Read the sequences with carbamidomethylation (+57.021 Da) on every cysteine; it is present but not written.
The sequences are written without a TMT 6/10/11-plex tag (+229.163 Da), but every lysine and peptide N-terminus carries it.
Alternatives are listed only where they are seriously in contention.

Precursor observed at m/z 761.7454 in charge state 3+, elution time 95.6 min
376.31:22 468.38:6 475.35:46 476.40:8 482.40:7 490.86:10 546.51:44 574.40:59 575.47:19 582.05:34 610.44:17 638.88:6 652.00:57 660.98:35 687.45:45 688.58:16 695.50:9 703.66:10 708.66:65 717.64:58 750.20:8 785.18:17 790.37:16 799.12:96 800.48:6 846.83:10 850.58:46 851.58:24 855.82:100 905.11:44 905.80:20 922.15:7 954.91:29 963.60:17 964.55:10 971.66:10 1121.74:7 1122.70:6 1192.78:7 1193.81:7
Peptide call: YDTCGHQAGTLYIVVK (very high, 99%)
PTMs: only the fixed ones | Elemental formula: C97[13C]8H165N23[15N]2O29S | Calculated mass: 2282.2135 Da | Mass error: +0.4 ppm | Explained intensity: 80% | Taxon: Paratrimastix pyriformis | Observed mass: 2282.214 Da
Peak identities: 376.31 y1; 475.35 y2; 574.40 y3; 687.45 y4; 850.58 y5; 963.60 y6; 1121.74 y8; 1192.78 y9; 546.51 b7++; 582.05 b8++; 610.44 b9++; 717.64 b11++; 799.12 b12++; 855.82 b13++; 905.11 b14++; 954.91 b15++; 652.00 b10-H2O++ or y10-H2O++; 660.98 b10++ or y10++; 846.83 b13-H2O++ or b13-NH3++; 476.40 y2 isotope; 575.47 y3 isotope; 688.58 y4 isotope; 851.58 y5 isotope; 964.55 y6 isotope

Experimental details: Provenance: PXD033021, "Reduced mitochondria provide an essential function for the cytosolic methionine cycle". The sample was obtained from Paratrimastix pyriformis. Conditions of this sample: material: cells; tmt channels: differential centrifugation subcellular fractions (LOPIT). Enzymatic digestion was performed using trypsin. Data were collected with CID fragmentation on Orbitrap Fusion. Fragment tolerance: 0.5 m/z.